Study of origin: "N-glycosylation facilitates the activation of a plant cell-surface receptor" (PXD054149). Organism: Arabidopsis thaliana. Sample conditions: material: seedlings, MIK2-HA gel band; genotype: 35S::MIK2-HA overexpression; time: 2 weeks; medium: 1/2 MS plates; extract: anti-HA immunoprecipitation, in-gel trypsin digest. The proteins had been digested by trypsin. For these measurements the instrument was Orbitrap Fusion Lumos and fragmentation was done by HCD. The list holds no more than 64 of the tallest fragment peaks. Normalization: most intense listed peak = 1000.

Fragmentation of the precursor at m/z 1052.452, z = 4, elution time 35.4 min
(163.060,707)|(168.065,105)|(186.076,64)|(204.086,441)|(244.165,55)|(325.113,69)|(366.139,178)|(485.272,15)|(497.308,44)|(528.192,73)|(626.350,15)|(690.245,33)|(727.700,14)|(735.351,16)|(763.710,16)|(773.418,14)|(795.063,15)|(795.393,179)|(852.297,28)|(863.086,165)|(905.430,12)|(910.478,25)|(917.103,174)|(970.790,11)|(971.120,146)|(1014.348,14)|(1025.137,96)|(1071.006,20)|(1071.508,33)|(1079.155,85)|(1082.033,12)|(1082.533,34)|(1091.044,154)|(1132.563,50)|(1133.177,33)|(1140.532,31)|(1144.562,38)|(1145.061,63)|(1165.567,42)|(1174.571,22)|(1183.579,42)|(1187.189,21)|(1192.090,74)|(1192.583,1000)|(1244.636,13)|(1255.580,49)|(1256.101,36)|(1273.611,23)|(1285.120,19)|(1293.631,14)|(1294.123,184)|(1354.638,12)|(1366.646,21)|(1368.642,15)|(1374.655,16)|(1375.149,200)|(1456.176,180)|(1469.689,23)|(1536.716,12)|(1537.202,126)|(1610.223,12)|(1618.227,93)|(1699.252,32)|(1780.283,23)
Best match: GGKLEN(HexNAc2Hex10)LTLDDNHFEGPVPK, very likely, 90%
Formula: C172H276N28O92 | Theoretical neutral mass: 4205.7779 Da | Explained intensity: 21% | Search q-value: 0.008 | Precursor neutral mass: 4205.779 Da
Annotation: oxonium HexNAc-2H2O at 168.065; oxonium HexNAc-H2O at 186.076; oxonium HexNAc at 204.086; y2 at 244.165; oxonium HexHexNAc at 366.139; b5 at 485.272; y5 at 497.308; oxonium Hex2HexNAc at 528.192; y6 at 626.350; y7 at 773.418; Y1^3 at 795.063; y8 at 910.478; Y4^3 at 970.790; Y1^2 at 1192.090; Y2^2 at 1293.631; Y3^2 at 1374.655